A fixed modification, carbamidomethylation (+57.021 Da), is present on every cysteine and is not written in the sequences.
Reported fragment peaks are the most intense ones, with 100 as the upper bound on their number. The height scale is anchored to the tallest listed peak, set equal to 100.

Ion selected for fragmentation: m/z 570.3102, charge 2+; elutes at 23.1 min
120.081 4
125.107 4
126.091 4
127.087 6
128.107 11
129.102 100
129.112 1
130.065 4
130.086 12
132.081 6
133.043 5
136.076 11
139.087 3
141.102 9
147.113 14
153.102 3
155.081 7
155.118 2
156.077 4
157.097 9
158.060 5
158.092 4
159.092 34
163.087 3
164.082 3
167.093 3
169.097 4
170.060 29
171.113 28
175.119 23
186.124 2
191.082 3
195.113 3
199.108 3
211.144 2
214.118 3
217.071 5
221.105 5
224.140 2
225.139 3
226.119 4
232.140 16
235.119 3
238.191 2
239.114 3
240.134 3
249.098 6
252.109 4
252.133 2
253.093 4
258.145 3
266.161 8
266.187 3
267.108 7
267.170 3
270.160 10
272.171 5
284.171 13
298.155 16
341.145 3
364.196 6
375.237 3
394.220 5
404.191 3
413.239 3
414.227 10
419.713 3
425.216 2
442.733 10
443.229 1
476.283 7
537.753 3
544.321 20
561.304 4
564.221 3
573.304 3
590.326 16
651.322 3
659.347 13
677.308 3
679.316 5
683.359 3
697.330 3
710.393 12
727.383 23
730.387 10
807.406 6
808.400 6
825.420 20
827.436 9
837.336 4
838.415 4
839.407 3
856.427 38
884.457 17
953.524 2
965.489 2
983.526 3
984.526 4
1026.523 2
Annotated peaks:
175.119	y(1)
272.171	y(2)
544.321	y(5)
659.347	y(6)
730.387	y(7)
827.436	y(8)
414.227	y(8)^2+
884.457	y(9)
442.733	y(9)^2+
983.526	y(10)
157.097	b(2)
158.092	y(1)-17
139.087	b(2)-18
129.102	a(2)
561.304	precursor-18^2+
226.119	int(GPA)
341.145	int(GPAN(+0.98))
129.112	R immonium
984.526	y(10) isotope
Sequence: GVVGPAN(+0.98)GSKPR, 0.99
Chemical formula: C48H82N16O16 | Calculated mass: 1138.6095 Da | Precursor error: -3.2 ppm | Backbone bonds with an ion: 8 of 11 | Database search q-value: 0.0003 | Source protein: FtsK/SpoIIIE family protein (TDE_0173, Q73RB8) | Residues: 829-840 | Species: Treponema denticola

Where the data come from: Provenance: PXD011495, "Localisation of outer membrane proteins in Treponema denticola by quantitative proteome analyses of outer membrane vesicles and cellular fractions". The material is from Treponema denticola ATCC 35405. Sample conditions: strain: ATCC 35405. Proteolysis: trypsin. The spectra come from Q Exactive, and fragmentation was by HCD.